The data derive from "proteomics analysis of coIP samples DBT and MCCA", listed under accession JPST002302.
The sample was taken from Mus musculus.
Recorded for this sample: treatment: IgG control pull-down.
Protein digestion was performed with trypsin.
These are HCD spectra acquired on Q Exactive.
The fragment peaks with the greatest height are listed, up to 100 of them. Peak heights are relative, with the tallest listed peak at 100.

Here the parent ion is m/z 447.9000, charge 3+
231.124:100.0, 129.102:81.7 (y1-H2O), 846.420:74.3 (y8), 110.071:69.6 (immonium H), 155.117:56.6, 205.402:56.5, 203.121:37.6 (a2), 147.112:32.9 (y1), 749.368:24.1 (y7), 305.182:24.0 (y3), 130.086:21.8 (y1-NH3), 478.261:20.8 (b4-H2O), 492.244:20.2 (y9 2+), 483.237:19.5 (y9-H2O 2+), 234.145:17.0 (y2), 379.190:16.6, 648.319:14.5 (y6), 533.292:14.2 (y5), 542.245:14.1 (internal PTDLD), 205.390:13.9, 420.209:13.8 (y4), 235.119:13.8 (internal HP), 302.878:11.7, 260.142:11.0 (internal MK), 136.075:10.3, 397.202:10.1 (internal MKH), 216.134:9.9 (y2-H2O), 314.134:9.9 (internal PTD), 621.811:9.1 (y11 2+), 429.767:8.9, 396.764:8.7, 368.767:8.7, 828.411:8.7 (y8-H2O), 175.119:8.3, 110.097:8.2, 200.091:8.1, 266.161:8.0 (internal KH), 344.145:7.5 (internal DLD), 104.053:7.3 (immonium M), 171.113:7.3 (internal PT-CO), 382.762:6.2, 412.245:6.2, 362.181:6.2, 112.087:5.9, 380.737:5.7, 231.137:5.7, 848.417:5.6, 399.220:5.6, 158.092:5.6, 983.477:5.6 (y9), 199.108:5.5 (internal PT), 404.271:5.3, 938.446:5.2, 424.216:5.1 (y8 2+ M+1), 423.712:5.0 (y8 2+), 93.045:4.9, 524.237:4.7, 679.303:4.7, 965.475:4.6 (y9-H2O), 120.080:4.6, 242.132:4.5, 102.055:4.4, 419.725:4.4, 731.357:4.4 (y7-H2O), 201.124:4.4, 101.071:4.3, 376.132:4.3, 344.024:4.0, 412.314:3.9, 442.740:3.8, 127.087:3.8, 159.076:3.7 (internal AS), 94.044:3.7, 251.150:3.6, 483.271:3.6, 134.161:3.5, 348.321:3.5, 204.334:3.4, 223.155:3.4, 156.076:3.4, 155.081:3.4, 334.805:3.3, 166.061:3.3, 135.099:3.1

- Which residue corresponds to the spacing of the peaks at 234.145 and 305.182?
  A residue mass of 71.037, that of alanine (A), matches the observed gap of 71.037.

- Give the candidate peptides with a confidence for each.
  VMKHPTDLDASK (very high, 99%)

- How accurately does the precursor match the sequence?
  Theory gives m/z 447.8992; the error is then +1.7 ppm.

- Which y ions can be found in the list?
  y1, y2, y3, y4, y5, y6, y7, y8, y9 and y11.